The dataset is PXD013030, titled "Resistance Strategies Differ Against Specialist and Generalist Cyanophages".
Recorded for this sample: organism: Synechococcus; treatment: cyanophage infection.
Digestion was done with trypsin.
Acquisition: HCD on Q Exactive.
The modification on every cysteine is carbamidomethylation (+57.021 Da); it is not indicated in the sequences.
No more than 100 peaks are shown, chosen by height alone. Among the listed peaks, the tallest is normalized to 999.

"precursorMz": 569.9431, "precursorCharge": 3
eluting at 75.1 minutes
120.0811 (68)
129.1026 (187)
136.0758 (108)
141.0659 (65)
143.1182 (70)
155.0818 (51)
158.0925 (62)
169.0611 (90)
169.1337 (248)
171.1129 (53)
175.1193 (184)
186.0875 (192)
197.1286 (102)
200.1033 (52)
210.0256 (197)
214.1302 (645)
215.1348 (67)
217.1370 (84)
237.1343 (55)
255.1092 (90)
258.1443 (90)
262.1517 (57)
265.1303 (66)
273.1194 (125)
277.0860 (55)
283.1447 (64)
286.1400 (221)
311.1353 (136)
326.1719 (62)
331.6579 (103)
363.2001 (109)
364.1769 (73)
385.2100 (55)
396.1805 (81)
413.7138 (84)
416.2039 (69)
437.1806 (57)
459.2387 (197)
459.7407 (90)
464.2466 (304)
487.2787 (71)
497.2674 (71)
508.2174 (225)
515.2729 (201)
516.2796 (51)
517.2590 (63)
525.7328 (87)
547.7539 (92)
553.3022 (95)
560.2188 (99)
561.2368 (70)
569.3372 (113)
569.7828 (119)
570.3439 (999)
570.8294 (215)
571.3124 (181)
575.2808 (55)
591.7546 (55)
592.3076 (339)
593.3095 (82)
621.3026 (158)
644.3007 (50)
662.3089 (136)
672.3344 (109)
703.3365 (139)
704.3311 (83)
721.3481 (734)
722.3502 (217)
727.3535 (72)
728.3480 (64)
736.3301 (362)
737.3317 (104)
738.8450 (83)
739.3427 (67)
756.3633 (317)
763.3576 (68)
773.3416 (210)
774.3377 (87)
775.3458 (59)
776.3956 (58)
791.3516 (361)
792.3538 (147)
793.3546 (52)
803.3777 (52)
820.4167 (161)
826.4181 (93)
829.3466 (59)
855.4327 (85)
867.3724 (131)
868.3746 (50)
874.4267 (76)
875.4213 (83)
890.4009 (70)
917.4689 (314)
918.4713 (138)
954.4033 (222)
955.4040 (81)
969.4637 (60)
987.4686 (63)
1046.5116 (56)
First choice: RGW(+15.99)VM(+15.99)EPVEQTTSR
Conf.: good
PTMs: oxidation on W3 and oxidation on M5
Formula: C71H114N22O25S
Theoretical neutral mass: 1706.8046 Da
Explained intensity: 47%
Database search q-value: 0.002
Neutral mass: 1706.807 Da
Residues the ladder does not order: R1-G2
Assignments: 158.0925 y(1)-NH3, 169.1337 internal PV-CO, 175.1193 y(1), 197.1286 internal PV, 214.1302 b(2), 215.1348 b(2) isotope, 262.1517 y(2), 277.0860 internal M(+15.99)E, 326.1719 internal EPV, 331.6579 b(5)^2, 363.2001 y(3), 396.1805 b(6)^2, 416.2039 b(3), 459.2387 y(8)^2, 459.7407 y(8)^2 isotope, 464.2466 y(4), 487.2787 a(4), 497.2674 b(4)-H2O, 515.2729 b(4), 516.2796 b(4) isotope, 575.2808 y(5)-NH3, 592.3076 y(5), 593.3095 y(5) isotope, 644.3007 b(5)-H2O, 662.3089 b(5), 703.3365 y(6)-H2O, 721.3481 y(6), 722.3502 y(6) isotope, 727.3535 b(6)-CH4SO, 738.8450 y(12)-H2O^2, 739.3427 y(12)-H2O^2 isotope, 763.3576 a(6), 773.3416 b(6)-H2O, 791.3516 b(6), 792.3538 b(6) isotope, 793.3546 b(6) 2nd isotope, 820.4167 y(7), 917.4689 y(8), 918.4713 y(8) isotope, 969.4637 b(8)-H2O, 987.4686 b(8), 1046.5116 y(9)